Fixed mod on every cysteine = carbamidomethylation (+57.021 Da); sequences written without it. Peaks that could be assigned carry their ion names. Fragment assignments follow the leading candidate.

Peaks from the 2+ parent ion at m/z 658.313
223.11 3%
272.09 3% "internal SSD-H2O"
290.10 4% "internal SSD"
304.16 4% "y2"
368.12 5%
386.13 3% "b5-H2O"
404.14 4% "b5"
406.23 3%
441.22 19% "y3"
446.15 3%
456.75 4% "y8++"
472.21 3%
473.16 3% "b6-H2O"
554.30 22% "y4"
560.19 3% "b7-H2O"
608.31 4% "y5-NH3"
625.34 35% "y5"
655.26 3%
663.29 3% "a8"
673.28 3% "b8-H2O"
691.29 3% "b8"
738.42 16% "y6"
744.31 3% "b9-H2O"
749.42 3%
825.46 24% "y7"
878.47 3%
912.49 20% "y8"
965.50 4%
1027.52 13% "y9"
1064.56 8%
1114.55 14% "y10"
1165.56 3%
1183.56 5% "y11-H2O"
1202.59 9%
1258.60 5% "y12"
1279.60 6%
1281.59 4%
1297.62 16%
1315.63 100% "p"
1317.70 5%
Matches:
  GGSSDSSLALHER - 99%
PTMs: none | Molecular formula: C52H86N18O22 | Theoretical neutral mass: 1314.6164 Da | From protein: Golgin subfamily A member 3 (GOLGA3, Q08378) | Organism: Homo sapiens | Order not fixed by the main ion series: G2-S3, E12-R13

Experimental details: The sample comes from Homo sapiens. Sample conditions: strain: Caco-2; material: cells. The digestion used trypsin. Spectra were acquired on Q Exactive. Note that fragments of known charge are reported as if singly charged.